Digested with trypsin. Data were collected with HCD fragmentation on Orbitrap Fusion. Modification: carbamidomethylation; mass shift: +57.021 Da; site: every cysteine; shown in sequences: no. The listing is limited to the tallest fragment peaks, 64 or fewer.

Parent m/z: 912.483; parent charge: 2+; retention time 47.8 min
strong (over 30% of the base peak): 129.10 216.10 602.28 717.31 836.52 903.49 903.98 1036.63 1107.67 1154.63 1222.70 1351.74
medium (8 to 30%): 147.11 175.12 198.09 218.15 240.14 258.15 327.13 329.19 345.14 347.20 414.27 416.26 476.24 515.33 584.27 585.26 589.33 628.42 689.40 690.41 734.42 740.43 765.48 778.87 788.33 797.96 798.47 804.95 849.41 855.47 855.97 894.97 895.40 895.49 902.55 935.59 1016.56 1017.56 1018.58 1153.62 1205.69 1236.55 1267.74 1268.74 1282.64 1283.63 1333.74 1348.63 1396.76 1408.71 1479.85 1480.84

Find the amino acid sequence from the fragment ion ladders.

The precursor at m/z 912.483 with charge 2+ has a neutral mass of 1822.951 Da.

In the y series, reading runs from the C-terminus and begins at water plus a proton (19.018):
y1 175.12: +156.10 = R
y ion 416.26: +241.14 = possibly L/I + Q (order not shown)
y ion 515.33: +99.07 = V
y ion 628.42: +113.09 = L/I
y ion 765.48: +137.06 = H
y ion 836.52: +71.04 = A
y ion 935.59: +99.07 = V
y ion 1036.63: +101.04 = T
y ion 1107.67: +71.04 = A
y ion 1222.70: +115.03 = a gap consistent with D
y ion 1351.74: +129.04 = E
y ion 1479.85: +128.11 = K
Spacing between the final y ion and MH+: 344.11 = unidentified residues

b-ion series, N-terminus onward, starting at 1.007 (a proton):
b2 216.10: +215.09 = possibly N + T, or Q + S (order not shown)
b3 345.14: +129.04 = E
b5 602.28: +257.14 = possibly E + K, or R + T (order not shown)
b6 717.31: +115.03 = a gap consistent with D
b7 788.33: +71.02 = A
b ion 1408.71: +620.38 = unidentified residues

These steps get as far as <215.09>EKE<115.03>ATVAHLV<241.14>R, leaving the gaps open. L = Leu or Ile.

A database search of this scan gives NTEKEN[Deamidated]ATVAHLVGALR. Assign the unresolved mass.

215.09: NT, 215.091 by calculation
115.03: N[Deamidated], 115.027 by calculation
241.14: GAL, 241.143 by calculation
The peptide's calculated mass is 1822.954 Da.

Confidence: 99%
Matched peaks:
175.12: y1
198.09: b2-H2O
216.10: b2
240.14: internal EK-H2O
258.15: internal EK
327.13: b3-H2O
345.14: b3
416.26: y4
515.33: y5
584.27: b5-H2O
585.26: b5-NH3
602.28: b5
628.42: y6
717.31: b6
740.43: y14++
765.48: y7
788.33: b7
804.95: y15++
836.52: y8
855.47: y16++
855.97: y16++ iso1
903.49: precursor-H2O++
903.98: precursor-NH3++
935.59: y9
1036.63: y10
1107.67: y11
1205.69: y12-NH3
1222.70: y12
1333.74: y13-H2O
1351.74: y13
1408.71: b13
1479.85: y14